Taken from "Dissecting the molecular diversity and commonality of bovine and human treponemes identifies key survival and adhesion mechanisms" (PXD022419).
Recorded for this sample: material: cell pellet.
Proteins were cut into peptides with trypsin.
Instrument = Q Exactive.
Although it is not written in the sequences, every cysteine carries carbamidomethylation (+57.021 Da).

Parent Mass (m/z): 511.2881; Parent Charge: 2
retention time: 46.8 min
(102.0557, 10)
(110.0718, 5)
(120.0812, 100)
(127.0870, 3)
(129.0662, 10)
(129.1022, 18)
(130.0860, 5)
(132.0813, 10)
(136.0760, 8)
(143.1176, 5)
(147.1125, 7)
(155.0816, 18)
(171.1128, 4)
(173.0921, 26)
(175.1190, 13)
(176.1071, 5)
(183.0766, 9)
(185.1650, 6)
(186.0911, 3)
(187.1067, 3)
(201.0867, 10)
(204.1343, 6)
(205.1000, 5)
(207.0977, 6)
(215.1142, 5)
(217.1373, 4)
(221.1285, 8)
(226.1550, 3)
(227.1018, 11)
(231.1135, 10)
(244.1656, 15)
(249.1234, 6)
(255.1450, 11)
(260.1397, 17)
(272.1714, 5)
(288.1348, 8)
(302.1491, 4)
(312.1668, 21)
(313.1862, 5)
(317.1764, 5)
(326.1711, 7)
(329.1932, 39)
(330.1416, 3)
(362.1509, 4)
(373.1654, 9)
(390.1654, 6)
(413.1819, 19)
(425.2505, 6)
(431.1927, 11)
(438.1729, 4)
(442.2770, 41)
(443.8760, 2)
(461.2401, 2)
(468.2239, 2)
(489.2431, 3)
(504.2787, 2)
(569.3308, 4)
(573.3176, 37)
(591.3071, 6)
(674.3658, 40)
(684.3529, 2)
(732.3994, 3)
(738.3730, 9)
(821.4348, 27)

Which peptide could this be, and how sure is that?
{"LGIFSGSGVGK": "confident"}

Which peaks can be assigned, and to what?
y1 at 147.1125, y2 at 204.1343, y6 at 504.2787, y7 at 591.3071, y8 at 738.3730, b2 at 171.1128, y1-H2O at 129.1022, y1-NH3 at 130.0860, y2-NH3 at 187.1067, a2 at 143.1176, immonium F at 120.0812